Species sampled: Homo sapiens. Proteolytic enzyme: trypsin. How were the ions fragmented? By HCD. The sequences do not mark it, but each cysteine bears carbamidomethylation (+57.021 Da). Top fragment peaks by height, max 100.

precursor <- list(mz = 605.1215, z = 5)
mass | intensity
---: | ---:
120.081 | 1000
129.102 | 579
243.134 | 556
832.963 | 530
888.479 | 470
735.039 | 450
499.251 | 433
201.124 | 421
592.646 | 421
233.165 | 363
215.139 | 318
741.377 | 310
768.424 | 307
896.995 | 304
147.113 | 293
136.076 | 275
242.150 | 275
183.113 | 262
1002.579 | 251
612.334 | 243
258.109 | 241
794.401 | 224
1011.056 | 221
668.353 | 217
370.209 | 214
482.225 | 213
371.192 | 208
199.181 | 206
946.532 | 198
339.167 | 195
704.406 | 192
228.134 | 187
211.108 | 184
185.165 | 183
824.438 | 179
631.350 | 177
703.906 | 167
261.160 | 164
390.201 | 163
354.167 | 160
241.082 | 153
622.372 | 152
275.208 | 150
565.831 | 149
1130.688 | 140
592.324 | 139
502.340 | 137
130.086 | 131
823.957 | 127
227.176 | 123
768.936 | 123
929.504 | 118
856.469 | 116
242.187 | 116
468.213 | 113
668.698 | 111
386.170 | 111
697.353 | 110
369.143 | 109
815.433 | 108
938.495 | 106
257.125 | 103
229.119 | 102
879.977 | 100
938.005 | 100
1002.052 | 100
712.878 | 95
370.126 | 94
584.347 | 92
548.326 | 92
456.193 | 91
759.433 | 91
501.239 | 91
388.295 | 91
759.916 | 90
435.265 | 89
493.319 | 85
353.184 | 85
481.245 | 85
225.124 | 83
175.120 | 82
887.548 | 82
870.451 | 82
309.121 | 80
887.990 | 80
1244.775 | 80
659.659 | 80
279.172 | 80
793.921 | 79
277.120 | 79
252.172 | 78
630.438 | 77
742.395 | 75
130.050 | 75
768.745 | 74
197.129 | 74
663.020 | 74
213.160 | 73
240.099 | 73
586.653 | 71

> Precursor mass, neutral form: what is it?
First m/z − 1.00728, then × 5: 3020.571 Da.

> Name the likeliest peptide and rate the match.
LQQELEFLEVQEEYIKDEQKNLKK [near certain, 99%]

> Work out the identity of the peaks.
imm. F 120.08, y1-18 129.10, y1-17 130.09, imm. Y 136.08, y1 147.11, b2-17 225.12, b2 242.15, y2 275.21, b3-17 353.18, b3 370.21, internal QEL 371.19, internal QQE 386.17, y3 388.30, internal LEF 390.20, y7-18^2 435.27, b4-18 481.25, b4-17 482.23, b4 499.25, y4 502.34, y9^2 565.83, b5 612.33, y10^2 622.37, y5 630.44, y15^3 631.35, y11^2 703.91, y11^2+i 704.41, b6 741.38, y12-18^2 759.43, y12-17^2 759.92, y12^2 768.42, y13-17^2 824.44, b7-18 870.45, y14-17^2 888.48, y15-17^2 938.01